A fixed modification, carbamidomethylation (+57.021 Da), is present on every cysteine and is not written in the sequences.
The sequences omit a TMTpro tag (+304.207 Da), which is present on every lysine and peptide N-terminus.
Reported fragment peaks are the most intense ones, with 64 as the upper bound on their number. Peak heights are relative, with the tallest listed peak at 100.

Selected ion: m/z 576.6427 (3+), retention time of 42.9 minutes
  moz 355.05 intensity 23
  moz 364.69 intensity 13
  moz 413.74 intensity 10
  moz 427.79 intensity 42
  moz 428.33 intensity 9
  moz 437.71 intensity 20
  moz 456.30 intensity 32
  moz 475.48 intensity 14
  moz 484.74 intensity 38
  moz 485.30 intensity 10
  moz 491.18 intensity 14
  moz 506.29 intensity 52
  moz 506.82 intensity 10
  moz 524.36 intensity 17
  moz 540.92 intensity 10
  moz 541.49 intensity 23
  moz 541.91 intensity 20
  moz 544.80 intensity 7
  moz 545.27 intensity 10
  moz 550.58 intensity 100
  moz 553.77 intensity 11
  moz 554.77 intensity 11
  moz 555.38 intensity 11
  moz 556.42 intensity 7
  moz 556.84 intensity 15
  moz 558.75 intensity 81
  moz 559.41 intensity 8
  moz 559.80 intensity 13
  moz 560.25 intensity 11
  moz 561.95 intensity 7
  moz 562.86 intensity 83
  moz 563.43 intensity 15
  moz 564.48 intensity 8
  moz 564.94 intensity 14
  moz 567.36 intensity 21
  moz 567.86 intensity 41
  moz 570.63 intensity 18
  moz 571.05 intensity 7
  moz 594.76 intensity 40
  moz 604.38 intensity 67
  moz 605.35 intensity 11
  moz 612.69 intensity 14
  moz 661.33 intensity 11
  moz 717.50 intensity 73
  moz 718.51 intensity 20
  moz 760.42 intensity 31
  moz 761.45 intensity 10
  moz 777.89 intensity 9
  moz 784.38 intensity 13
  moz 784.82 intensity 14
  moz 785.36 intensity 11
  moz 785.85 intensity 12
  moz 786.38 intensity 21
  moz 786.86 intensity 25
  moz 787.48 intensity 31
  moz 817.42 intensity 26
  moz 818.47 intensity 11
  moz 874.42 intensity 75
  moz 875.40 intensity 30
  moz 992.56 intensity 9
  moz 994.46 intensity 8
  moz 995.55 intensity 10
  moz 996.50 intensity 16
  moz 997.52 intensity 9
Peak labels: y6 at 760.42, y7 +G at 817.42, y8 +G at 874.42, y8 2+ at 437.71, y9 2+ +H at 506.29, y10 2+ +L at 562.86, b3 +AVE at 604.38, b4 +L at 717.50, b5 2+ +H at 427.79, b6 2+ +G at 456.30, b7 2+ +G at 484.74, b12 2+ at 777.89, y4-NH3 at 545.27, b8-H2O 2+ at 524.36, parent-H2O 3+ at 571.05, b3 iso1 at 605.35, b4 iso1 at 718.51, y6 iso1 at 761.45, y7 iso1 at 818.47, y8 iso1 at 875.40
ID: AVELHGGPTHSYR
Est. probability: 0.99
Modifications: only the fixed ones
Elemental formula: C70[13C]7H119N21[15N]2O22
Calculated mass: 1726.9076 Da
Share of listed intensity explained: 45%
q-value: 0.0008
Organism: Streptomyces formicae

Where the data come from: Species of origin: Streptomyces formicae. Sample conditions: material: whole-cell biomass; medium: SFM agar; time: 5 days growth. Proteolytic enzyme: trypsin. Tandem mass spectra were obtained on Orbitrap Eclipse by means of CID fragmentation. Fragments were measured at unit resolution, so match them within 0.5 m/z.